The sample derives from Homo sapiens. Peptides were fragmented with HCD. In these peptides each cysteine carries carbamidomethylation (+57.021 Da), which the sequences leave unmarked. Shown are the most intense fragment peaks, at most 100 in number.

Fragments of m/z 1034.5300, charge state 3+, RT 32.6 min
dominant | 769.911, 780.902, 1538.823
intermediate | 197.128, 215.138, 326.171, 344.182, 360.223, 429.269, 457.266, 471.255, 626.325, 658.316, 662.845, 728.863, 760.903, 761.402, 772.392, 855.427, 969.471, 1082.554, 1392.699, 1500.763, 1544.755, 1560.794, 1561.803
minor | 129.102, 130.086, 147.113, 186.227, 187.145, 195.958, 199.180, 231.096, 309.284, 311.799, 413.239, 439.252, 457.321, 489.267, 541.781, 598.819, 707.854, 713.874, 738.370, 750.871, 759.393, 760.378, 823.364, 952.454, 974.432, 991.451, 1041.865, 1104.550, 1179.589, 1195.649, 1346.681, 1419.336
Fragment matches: 769.911: y13++, 1538.823: y13, 969.471: y8, 344.182: internal-LTE, 326.171: internal-LTE-H2O, 457.266: internal-LTEI, 1082.554: y9, 761.402: y13-NH3++, 662.845: y11++, 197.128: internal-LT-H2O, 471.255: y4-H2O, 215.138: internal-LT, 360.223: y3, 855.427: y7, 626.325: y5, 760.903: y13-H2O++, 1195.649: y10, 147.113: y1, 489.267: y4, 541.781: y9++, 952.454: y8-NH3, 129.102: y1-H2O, 187.145: internal-LT-CO, 231.096: internal-TE, 130.086: y1-NH3
What it could be:
1. [+42.0106]-TMWVFEEDIGGKKLTEIINTQHENVK - 0.85
Modifications: acetylation on the N-terminus
Theoretical neutral mass: 3100.5539 Da
Mass error: +4.6 ppm
Intensity explained: 58%
Backbone bonds with an ion: 10 of 25
Taxon: Homo sapiens
Precursor neutral mass: 3100.568 Da